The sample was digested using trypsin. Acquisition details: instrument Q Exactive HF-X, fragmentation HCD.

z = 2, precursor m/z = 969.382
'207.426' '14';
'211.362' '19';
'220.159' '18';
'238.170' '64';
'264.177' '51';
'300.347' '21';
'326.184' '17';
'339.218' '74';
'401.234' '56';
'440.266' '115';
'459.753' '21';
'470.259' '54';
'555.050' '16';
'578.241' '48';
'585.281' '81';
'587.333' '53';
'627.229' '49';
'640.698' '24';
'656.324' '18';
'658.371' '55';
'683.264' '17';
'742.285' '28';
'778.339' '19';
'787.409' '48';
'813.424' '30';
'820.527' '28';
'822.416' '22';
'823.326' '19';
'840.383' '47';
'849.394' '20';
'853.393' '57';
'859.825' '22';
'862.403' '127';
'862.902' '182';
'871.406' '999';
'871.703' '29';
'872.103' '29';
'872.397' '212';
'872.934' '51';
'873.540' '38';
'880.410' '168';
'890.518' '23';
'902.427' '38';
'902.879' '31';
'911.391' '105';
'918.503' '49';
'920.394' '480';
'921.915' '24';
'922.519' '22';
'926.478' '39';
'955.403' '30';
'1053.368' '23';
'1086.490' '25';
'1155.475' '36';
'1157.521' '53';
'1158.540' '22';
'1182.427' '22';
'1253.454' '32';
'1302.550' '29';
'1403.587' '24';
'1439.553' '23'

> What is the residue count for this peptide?
A total of 16 residues.

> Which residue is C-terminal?
K (lysine).

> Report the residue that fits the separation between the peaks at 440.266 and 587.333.
Measured gap 147.067 versus residue mass 147.068: a match to phenylalanine (F).

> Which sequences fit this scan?
R[Label:13C(6)]THS[Phospho]DAS[Phospho]DDEAFTTSK[Label:2H(4)] 99%

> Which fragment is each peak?
920.394 prec-H3PO4²⁺, 440.266 y4, 585.281 b5-H3PO4, 339.218 y3, 238.170 y2, 401.234 b3, 658.371 y6, 470.259 b4-H3PO4, 587.333 y5, 1157.521 y11-H3PO4, 264.177 b2, 627.229 b11-H3PO4²⁺, 787.409 y7, 902.427 y8, 1253.454 b11-H3PO4, 1086.490 y10-H3PO4, 640.698 b10²⁺, 1053.368 b9-H3PO4, 1439.553 y13-H3PO4, 1182.427 b10-H3PO4, 823.326 b7-H3PO4, 656.324 b6-H3PO4, 220.159 y2-H2O, 683.264 b5

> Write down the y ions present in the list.
y2, y3, y4, y5, y6, y7 and y8.

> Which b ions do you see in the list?
b2, b3, b5 and b10.

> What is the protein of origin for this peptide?
Rho GTPase-activating protein 5 (ARHGAP5, Q13017), residues 1170 to 1185.

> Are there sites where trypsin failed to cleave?
It has none.